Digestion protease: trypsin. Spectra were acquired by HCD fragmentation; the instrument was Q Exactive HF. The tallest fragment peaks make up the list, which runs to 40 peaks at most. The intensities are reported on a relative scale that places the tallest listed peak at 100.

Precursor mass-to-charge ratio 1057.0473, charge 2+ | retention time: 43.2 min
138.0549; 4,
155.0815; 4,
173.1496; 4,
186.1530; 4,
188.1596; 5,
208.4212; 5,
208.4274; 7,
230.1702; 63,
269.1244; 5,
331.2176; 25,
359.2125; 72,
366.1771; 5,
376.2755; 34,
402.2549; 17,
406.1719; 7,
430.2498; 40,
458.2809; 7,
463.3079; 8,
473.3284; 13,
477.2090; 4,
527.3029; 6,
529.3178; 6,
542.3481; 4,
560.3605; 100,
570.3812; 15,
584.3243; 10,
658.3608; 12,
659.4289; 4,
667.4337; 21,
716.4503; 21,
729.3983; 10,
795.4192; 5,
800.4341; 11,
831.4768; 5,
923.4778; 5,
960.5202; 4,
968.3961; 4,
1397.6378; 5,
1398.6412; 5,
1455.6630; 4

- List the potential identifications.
  - (tmt)-EAPGPNGATEEDGVPSK(tmt) | 99%

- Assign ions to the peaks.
  * 376.2755 = y1+
* 463.3079 = y2+
* 560.3605 = y3+
* 659.4289 = y4+
* 716.4503 = y5+
* 831.4768 = y6+
* 960.5202 = y7+
* 359.2125 = b1+
* 430.2498 = b2+
* 527.3029 = b3+
* 584.3243 = b4+
* 795.4192 = b6+
* 923.4778 = b8+
* 1397.6378 = b12+
* 542.3481 = y3-H2O+
* 331.2176 = a1+
* 402.2549 = a2+
* 155.0815 = int(PG)
* 269.1244 = int(GPN)
* 366.1771 = int(PGPN)
* 230.1702 = whole tag
* 1398.6412 = b12+ M+1
Apparently also in the isolation window: (tmt)-EVAEAATGEDASSPPPK(tmt) [z=2] - b2+ 458.2809, y2+ 473.3284, b3+ 529.3178, y3+ 570.3812, b4+ 658.3608, y4+ 667.4337, b5+ 729.3983, b6+ 800.4341